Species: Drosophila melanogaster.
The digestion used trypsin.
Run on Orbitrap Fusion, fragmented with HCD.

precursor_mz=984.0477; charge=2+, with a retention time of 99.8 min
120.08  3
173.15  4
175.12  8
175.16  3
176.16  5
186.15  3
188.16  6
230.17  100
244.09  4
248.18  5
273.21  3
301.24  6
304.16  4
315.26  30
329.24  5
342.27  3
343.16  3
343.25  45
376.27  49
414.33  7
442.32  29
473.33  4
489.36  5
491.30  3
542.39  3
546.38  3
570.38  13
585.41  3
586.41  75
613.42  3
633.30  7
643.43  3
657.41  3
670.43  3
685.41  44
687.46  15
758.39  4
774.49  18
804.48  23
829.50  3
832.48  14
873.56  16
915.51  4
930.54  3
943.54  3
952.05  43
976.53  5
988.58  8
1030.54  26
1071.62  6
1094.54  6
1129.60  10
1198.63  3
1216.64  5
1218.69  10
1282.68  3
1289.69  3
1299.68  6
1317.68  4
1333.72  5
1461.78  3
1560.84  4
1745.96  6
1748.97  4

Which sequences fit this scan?
(tmt)-IVQDFM(ox)DVSTPLK(tmt)
Est. probability: 99%
Alternative assignments: -

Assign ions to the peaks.
230.17 = cleaved tag | 586.41 = y3 | 376.27 = y1 | 343.25 = b1 | 685.41 = b4 | 952.05 = precursor-CH4SO²⁺ | 315.26 = a1 | 442.32 = b2 | 1030.54 = b7-CH4SO | 804.48 = a5 | 774.49 = y5 | 873.56 = y6 | 687.46 = y4 | 832.48 = b5 | 570.38 = b3 | 1218.69 = y9-CH4SO | 1129.60 = b8-CH4SO | 988.58 = y7 | 414.33 = a2 | 1094.54 = b7 | 1071.62 = y8-CH4SO | 1216.64 = b9-CH4SO | 489.36 = y2 | 1333.72 = y10-CH4SO | 244.09 = internal-QD | 915.51 = b6-CH4SO | 1560.84 = y12-CH4SO | 1317.68 = b10-CH4SO | 670.43 = y4-NH3 | 657.41 = a4 | 120.08 = F immonium | 542.39 = a3 | 343.16 = internal-VQD | 1461.78 = y11-CH4SO | 1282.68 = y9

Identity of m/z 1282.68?
What appears at m/z 1282.68 is y9, namely the last 9 residues (FMDVSTPLK), charge 1+.